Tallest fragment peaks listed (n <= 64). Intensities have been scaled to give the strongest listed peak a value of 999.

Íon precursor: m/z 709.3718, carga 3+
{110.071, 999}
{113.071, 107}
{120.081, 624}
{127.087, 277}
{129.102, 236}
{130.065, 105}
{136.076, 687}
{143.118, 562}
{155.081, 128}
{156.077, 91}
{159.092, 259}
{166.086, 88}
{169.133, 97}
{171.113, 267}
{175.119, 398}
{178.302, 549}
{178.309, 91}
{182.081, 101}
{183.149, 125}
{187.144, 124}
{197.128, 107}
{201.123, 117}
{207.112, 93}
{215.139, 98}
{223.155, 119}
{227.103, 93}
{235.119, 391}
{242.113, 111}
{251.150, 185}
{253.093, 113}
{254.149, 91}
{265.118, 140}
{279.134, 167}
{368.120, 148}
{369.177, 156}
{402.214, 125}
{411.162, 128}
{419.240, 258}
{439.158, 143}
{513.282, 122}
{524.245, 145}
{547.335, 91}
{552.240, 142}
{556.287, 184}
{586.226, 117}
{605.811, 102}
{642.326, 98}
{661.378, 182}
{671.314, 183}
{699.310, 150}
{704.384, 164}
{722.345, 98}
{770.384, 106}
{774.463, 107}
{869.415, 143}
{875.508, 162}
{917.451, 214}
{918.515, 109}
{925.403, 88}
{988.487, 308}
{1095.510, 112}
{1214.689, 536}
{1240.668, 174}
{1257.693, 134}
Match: unidentified

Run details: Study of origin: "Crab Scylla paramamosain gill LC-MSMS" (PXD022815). The analysed material came from Scylla paramamosain. The proteins underwent trypsin digestion. Note that the data were acquired on Orbitrap Fusion Lumos with HCD fragmentation.